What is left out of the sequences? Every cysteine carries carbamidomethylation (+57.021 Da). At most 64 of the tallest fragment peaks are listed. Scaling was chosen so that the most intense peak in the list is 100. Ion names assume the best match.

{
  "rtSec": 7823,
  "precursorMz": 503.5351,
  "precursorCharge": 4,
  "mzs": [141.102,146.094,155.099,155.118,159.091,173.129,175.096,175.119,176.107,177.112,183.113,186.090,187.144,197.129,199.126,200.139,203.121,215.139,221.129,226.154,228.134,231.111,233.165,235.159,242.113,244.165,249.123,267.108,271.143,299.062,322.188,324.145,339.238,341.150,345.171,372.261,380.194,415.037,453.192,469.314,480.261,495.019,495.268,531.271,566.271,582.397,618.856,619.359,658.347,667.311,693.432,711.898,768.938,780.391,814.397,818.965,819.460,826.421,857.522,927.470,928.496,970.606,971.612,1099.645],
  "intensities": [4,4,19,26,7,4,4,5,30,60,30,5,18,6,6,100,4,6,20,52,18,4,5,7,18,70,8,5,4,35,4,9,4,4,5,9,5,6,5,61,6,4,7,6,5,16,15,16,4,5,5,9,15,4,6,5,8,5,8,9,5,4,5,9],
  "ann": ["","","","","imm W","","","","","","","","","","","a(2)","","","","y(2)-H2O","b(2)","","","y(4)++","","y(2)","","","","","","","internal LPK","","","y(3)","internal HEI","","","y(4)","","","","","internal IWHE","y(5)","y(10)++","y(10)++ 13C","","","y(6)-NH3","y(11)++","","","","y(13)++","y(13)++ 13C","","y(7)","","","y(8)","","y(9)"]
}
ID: NLFTIWHEIFQLPKPK [99%]
PTMs: none
Calculated mass: 2010.1091 Da
Mass error: +1.1 ppm
Matched intensity: 49%
Bonds covered: 11 of 15
Stretches of unproven order: N1-L2, T4-I5, F10-Q11, P15-K16

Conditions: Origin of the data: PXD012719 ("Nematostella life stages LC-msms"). Species: Nematostella vectensis. The sample was digested using trypsin. Peptides were fragmented with HCD and the spectra were recorded on Q Exactive.